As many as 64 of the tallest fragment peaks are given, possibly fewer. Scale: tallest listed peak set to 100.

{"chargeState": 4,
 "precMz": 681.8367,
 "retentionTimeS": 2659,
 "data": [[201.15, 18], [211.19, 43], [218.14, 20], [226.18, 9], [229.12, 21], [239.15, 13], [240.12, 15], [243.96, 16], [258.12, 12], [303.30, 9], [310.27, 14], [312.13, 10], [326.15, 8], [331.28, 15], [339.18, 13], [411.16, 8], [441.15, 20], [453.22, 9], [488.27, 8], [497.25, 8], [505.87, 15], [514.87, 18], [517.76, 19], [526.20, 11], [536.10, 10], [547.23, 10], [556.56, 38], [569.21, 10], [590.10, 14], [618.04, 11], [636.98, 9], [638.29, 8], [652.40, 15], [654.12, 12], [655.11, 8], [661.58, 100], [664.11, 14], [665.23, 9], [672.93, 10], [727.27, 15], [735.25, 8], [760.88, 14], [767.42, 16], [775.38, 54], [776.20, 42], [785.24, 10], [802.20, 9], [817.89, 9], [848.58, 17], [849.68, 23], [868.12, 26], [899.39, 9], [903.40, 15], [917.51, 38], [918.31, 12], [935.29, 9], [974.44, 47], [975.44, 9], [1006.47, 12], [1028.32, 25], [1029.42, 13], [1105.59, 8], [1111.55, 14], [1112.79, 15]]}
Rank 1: HTITTSGSNEFPMPLHATFELTHR - confident, 99%
PTMs: none
Chemical formula: C120H182N34O37S
Calculated monoisotopic mass: 2723.3126 Da
Mass error: +1.9 ppm
Cleavages seen: 14 of 23
Taxon: Bacillus subtilis
Measured neutral mass: 2723.318 Da
Residues the ladder does not order: H1-T2, I3-T4, T5-S8, P14-L15, F19-E20, L21-T22, H23-R24
Annotated peaks:
- y2 +HR, 312.13
- y4 +LT, 526.20
- y6 +FE, 802.20
- y7 +T, 903.40
- y8 +A, 974.44
- y9 +H, 1111.55
- y9 2+, 556.56
- y11 2+ +PL, 661.58
- y13 2+ +PM, 775.38
- b2 +HT, 239.15
- b4 +IT, 453.22
- b8, 785.24
- b9 +N, 899.39
- b10 +E, 1028.32
- b10 2+, 514.87
- b12 2+ +FP, 636.98
- y5-NH3, 638.29
- a2, 211.19
- y8 13C, 975.44
- b10 13C, 1029.42

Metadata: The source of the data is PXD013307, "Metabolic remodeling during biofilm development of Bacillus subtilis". The sample derives from Bacillus subtilis subsp. subtilis NCIB 3610 = ATCC 6051 = DSM 10. Conditions of this sample: strain: NCIB 3610; material: pellicle biofilm cells; time: 32 h. Digestion of the proteins employed trypsin. These are HCD spectra. The fragment scans are low resolution (about ±0.5 m/z).